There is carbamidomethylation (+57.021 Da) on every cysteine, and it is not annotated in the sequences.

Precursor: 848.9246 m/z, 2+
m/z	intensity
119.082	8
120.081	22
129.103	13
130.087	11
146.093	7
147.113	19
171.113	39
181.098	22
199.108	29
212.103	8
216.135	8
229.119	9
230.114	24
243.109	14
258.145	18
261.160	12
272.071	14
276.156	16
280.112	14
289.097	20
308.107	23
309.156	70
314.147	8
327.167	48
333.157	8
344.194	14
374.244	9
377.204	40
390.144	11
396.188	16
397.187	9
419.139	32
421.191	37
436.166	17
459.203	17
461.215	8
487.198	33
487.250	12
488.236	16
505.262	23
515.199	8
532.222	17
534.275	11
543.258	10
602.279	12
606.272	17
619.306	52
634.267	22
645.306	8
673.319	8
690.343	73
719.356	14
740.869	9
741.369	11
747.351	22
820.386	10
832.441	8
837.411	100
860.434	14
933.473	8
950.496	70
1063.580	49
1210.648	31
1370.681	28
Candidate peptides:
  PTQCFLLFANQTEK	0.99
Modifications: only the fixed ones
Chemical formula: C76H117N19O23S
Protein match: NADH-cytochrome b5 reductase 1 (CYB5R1, Q9UHQ9)
Neutral mass: 1695.835 Da
Residues the ladder does not order: P1-T2
Fragment ions:
120.081 → Imm-F
129.103 → y1-H2O+
130.087 → y1-NH3+
147.113 → y1+
171.113 → a2+
181.098 → b2-H2O+
199.108 → b2+
212.103 → TQ-H2O internal
230.114 → TQ internal
243.109 → NQ internal
258.145 → y2-H2O+
261.160 → FL internal
276.156 → y2+
280.112 → CF-CO internal
289.097 → QC internal
308.107 → CF internal
309.156 → b3-H2O+
314.147 → ANQ internal
327.167 → b3+
333.157 → FAN internal
374.244 → FLL internal
377.204 → y3+
390.144 → TQC internal
421.191 → CFL internal
436.166 → QCF internal
459.203 → a4+
461.215 → FANQ internal
487.198 → b4+
487.250 → y4-H2O+
488.236 → y4-NH3+
505.262 → y4+
534.275 → CFLL internal
602.279 → y5-NH3+
606.272 → a5+
619.306 → y5+
634.267 → b5+
673.319 → y6-NH3+
690.343 → y6+
719.356 → a6+
740.869 → y12-H2O++
741.369 → y12-H2O++ isotope
747.351 → b6+
820.386 → y7-NH3+
832.441 → a7+
837.411 → y7+
860.434 → b7+
933.473 → y8-NH3+
950.496 → y8+
1063.580 → y9+
1210.648 → y10+
1370.681 → y11+

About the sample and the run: The sample was sourced from Homo sapiens. The sample: clinical group: histologically normal; time: fetal; material: placenta; extract: basic reversed-phase peptide fractionation; method: basic reversed-phase fractionation, LTQ Orbitrap Elite; fraction: 18. Fragmentation type: HCD.